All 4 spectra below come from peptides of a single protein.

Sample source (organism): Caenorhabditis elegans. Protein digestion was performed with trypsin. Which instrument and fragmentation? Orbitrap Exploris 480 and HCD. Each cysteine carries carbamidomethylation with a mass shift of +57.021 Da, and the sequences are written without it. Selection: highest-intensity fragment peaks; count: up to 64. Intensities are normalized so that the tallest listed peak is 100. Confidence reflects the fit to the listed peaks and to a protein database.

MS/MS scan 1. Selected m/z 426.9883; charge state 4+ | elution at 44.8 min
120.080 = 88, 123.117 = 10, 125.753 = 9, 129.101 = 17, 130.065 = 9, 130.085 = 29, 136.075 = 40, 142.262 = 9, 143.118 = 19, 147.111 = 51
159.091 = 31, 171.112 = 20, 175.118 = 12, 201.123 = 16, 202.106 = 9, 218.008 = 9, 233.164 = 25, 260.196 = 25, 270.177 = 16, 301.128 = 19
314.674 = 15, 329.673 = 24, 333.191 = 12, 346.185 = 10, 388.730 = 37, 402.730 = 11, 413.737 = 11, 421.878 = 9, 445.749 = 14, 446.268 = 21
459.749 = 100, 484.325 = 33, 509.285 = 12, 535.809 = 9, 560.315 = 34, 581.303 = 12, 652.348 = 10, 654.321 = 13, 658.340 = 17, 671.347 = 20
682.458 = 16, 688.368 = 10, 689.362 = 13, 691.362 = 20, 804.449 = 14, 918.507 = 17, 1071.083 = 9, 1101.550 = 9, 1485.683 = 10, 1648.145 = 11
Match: FLHVHGINVQNWIK - 99%
Peak labels:
ion	m/z
immonium F	120.080
y1-H2O	129.101
y1-NH3	130.085
int. GI-CO	143.118
y1	147.111
immonium W	159.091
int. GI	171.112
a2	233.164
y2	260.196
int. NW	301.128
b6++	346.185
b7++	402.730
y3	446.268
b8++	459.749
b9++	509.285
y4	560.315
y5-NH3	671.347
y5	688.368
b6	691.362
b7	804.449
b8	918.507

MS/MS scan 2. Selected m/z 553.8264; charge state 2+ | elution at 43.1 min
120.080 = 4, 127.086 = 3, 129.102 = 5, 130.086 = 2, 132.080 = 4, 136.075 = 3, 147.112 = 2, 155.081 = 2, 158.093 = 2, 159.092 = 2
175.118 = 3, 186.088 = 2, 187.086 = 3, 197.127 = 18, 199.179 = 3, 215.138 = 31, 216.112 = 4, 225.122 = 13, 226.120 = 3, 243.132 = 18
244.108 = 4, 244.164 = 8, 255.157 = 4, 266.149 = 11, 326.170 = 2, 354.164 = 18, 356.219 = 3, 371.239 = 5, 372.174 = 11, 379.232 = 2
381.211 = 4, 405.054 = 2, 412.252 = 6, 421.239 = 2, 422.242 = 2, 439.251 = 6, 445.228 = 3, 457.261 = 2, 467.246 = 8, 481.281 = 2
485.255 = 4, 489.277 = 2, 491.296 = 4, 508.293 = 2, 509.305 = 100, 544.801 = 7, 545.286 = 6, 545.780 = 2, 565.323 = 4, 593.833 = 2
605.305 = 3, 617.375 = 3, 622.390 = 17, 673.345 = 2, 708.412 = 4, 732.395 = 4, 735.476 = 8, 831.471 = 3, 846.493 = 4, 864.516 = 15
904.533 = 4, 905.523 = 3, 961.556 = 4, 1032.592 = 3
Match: ELELIPPAPK - 99%
Peak labels:
ion	m/z
y1-H2O	129.102
y1-NH3	130.086
y1	147.112
a2	215.138
b2-H2O	225.122
b2	243.132
y2	244.164
y5++	255.157
int. PPA	266.149
b3-H2O	354.164
int. LEL	356.219
b3	372.174
int. IPPA	379.232
y4	412.252
a4	457.261
b4-H2O	467.246
b4	485.255
y5	509.305
y6	622.390
y7	735.476
y8	864.516

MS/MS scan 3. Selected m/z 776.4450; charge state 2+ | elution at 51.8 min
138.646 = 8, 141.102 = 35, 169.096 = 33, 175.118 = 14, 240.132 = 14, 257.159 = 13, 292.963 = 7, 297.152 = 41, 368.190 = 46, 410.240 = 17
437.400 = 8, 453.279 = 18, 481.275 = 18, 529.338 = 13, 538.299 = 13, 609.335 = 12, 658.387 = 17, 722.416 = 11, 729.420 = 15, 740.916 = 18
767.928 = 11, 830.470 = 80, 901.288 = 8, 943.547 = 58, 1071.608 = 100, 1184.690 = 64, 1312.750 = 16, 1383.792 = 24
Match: APAQLQITAEQLLR - 99%
Peak labels:
ion	m/z
a2	141.102
b2	169.096
y1	175.118
b3	240.132
int. PAQ	297.152
b4	368.190
int. PAQL	410.240
a5	453.279
b5	481.275
y4	529.338
int. PAQLQ	538.299
b6	609.335
y5	658.387
b7	722.416
y6	729.420
y13++	740.916
precursor-NH3++	767.928
y7	830.470
y8	943.547
y9	1071.608
y10	1184.690
y11	1312.750
y12	1383.792

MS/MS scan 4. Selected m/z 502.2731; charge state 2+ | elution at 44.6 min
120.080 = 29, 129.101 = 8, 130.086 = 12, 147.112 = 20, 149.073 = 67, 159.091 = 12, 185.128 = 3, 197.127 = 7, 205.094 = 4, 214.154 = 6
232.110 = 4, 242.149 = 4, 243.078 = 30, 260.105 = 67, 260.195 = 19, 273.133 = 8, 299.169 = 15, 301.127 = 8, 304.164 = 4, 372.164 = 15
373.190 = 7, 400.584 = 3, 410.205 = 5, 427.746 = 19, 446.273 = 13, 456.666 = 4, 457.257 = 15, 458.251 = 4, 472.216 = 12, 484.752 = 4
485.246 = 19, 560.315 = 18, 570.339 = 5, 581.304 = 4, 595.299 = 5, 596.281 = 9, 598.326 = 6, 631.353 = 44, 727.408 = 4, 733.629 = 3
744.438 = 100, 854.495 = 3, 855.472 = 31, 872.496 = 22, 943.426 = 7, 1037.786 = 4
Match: MQLANWIK - 99%
Peak labels:
ion	m/z
y1-H2O	129.101
y1-NH3	130.086
y1	147.112
immonium W	159.091
int. LA	185.128
int. QL-CO	214.154
a2	232.110
int. QL	242.149
b2-NH3	243.078
b2	260.105
y2	260.195
int. NW-CO	273.133
int. LAN	299.169
int. NW	301.127
int. ANW	372.164
b3	373.190
y3	446.273
int. LANW	485.246
y4	560.315
y5	631.353
y6-NH3	727.408
y6	744.438
y7-NH3	855.472
y7	872.496

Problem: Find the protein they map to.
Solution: Pre-mRNA-splicing factor Syf1/CRNKL1-like C-terminal HAT-repeats domain-containing protein (syf-3, A9D4S6).

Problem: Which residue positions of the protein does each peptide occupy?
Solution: APAQLQITAEQLLR (27-40), ELELIPPAPK (46-55), MQLANWIK (84-91), FLHVHGINVQNWIK (213-226).

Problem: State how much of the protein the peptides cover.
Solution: Coverage = 46/747 residues = 6%.